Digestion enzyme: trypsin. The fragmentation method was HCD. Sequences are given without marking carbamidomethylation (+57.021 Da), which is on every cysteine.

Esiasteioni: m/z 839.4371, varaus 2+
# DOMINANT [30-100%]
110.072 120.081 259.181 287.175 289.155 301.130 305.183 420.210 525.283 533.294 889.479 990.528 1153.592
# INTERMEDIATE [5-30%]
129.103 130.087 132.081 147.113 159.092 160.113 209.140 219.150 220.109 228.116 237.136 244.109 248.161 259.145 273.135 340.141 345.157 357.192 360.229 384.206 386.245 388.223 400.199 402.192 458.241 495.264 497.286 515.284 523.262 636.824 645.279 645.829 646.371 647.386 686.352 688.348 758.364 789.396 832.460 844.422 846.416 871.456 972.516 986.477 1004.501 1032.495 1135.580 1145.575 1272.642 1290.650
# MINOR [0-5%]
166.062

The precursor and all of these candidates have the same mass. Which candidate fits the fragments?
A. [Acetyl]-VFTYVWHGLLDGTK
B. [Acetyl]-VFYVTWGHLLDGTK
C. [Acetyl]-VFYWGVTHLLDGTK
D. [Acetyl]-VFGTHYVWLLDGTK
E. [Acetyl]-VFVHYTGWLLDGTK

Candidate E: [Acetyl]-VFVHYTGWLLDGTK. Matches among the b and y ions: 9 for A, 9 for B, 9 for C, 11 for D and 19 for E.

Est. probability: 99%
Annotation: 110.07 -> imm. H; 120.08 -> imm. F; 129.10 -> y_1-H2O; 130.09 -> y_1-NH3; 147.11 -> y_1; 159.09 -> imm. W; 209.14 -> internal VH-CO; 237.14 -> internal VH; 244.11 -> internal GW; 248.16 -> y_2; 273.14 -> internal HY-CO; 287.18 -> y_3-H2O; 289.16 -> b_2; 301.13 -> internal HY; 305.18 -> y_3; 345.16 -> internal TGW; 357.19 -> internal GWL; 360.23 -> a_3; 384.21 -> internal FVH; 388.22 -> b_3; 400.20 -> internal VHY; 420.21 -> y_4; 458.24 -> internal TGWL; 497.29 -> a_4; 515.28 -> y_5-H2O; 525.28 -> b_4; 533.29 -> y_5; 636.82 -> y_11-H2O++; 645.83 -> y_11++; 686.35 -> y_12-H2O++; 688.35 -> b_5; 789.40 -> b_6; 832.46 -> y_7; 846.42 -> b_7; 889.48 -> y_8; 972.52 -> y_9-H2O; 990.53 -> y_9; 1004.50 -> a_8; 1032.50 -> b_8; 1135.58 -> y_10-H2O; 1145.58 -> b_9; 1153.59 -> y_10; 1272.64 -> y_11-H2O; 1290.65 -> y_11